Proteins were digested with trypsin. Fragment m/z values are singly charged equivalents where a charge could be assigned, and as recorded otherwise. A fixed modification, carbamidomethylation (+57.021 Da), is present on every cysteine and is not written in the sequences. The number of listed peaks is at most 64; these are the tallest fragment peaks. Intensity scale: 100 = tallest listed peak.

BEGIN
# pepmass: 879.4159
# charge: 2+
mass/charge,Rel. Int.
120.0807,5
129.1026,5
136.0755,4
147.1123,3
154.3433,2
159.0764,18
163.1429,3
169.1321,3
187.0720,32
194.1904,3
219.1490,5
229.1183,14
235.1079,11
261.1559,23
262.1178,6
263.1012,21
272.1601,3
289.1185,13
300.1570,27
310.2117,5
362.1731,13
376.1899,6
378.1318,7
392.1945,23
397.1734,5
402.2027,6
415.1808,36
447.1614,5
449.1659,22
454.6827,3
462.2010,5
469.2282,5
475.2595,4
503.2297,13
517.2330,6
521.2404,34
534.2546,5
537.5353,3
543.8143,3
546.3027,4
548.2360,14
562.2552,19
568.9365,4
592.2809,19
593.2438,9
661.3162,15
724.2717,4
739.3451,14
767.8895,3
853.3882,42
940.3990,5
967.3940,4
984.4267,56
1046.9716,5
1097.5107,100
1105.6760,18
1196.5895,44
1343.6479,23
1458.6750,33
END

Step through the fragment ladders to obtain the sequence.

Given a precursor m/z of 879.4159 and a charge of 2+, the neutral mass equals 1756.817 Da.

The y-ion series, read from the C-terminus, with a start of 19.018 (water plus a proton):
y1 147.1123: +128.0945 = K
y2 261.1559: +114.0436 = N
y3 392.1945: +131.0386 = M
y4 521.2404: +129.0459 = E
y5 592.2809: +71.0405 = A
y6 739.3451: +147.0642 = F
y7 853.3882: +114.0431 = N
y8 984.4267: +131.0385 = M
y9 1097.5107: +113.0840 = L/I
y10 1196.5895: +99.0788 = V
y11 1343.6479: +147.0584 = F
y12 1458.6750: +115.0271 = D
Remaining mass between the last y ion and MH+: 299.15 = a gap (could be L/I + W, in either order)

b ladder from the N-terminus, baseline proton = 1.007:
b? 187.0720: +186.0647 = a gap (could be W, or A + D, or E + G, in either order)
b? 300.1570: +113.0850 = L/I
b? 415.1808: +115.0238 = D
b? 562.2552: +147.0744 = F
b? 661.3162: +99.0610 = V

So far the sequence reads [186.0647 Da]LDFVLMNFAEMNK, with masses in place of the unread parts. Any L could be I.

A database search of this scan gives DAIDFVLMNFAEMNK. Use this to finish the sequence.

186.0647 = DA (calculated 186.064)
The whole peptide comes to 1756.816 Da, against 1756.817 measured.

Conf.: almost certain
Fragment matches:
m/z 147.1123: y1
m/z 261.1559: y2
m/z 392.1945: y3
m/z 521.2404: y4
m/z 592.2809: y5
m/z 739.3451: y6
m/z 853.3882: y7
m/z 984.4267: y8
m/z 1097.5107: y9
m/z 1196.5895: y10
m/z 1343.6479: y11
m/z 1458.6750: y12
m/z 187.0720: b2
m/z 300.1570: b3
m/z 415.1808: b4
m/z 562.2552: b5
m/z 661.3162: b6
m/z 129.1026: y1-H2O
m/z 503.2297: y4-H2O
m/z 967.3940: y8-NH3
m/z 397.1734: b4-H2O
m/z 159.0764: a2
m/z 272.1601: a3
m/z 534.2546: a5
m/z 229.1183: internal ID
m/z 235.1079: internal DF-CO
m/z 262.1178: internal NF
m/z 263.1012: internal DF
m/z 362.1731: internal DFV
m/z 376.1899: internal IDF
m/z 462.2010: internal NFAE
m/z 120.0807: immonium F